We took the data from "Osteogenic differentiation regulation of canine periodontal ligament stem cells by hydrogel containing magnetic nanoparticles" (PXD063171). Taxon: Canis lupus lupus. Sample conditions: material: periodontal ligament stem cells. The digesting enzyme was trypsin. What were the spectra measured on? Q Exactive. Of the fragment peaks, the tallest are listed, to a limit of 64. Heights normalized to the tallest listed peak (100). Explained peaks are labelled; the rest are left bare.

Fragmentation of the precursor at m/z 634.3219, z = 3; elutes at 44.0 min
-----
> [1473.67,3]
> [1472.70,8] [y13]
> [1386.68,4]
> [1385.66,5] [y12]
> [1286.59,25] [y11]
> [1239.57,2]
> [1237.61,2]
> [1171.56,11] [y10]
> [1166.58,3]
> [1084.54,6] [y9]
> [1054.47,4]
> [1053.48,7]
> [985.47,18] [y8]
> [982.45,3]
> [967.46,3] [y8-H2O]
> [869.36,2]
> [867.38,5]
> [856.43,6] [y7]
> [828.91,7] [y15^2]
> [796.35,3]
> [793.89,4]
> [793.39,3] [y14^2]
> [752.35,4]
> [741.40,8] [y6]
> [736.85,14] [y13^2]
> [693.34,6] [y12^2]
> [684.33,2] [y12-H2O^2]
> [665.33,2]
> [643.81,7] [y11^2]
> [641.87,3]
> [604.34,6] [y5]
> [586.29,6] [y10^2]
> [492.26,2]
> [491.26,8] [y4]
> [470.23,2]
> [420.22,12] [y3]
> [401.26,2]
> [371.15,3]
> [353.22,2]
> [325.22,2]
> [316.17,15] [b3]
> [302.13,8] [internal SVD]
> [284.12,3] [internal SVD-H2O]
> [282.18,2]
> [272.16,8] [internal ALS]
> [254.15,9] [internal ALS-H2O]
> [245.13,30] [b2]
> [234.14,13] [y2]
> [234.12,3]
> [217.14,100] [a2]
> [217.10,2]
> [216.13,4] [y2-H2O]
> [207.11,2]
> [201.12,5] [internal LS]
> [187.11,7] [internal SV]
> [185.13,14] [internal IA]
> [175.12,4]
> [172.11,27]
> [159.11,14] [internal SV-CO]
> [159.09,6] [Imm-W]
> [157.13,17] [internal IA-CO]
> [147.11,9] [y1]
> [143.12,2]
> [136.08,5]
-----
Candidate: MIALSVDSVEDHLAWSK, probability 0.99
Modified residues: none
Calculated mass: 1899.9400 Da
Precursor mass error: +2.0 ppm
Intensity explained: 79%
Backbone bonds with an ion: 15 of 16
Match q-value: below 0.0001
Taxon: Canis lupus
Measured neutral mass: 1899.944 Da
Stretches of unproven order: M1-I2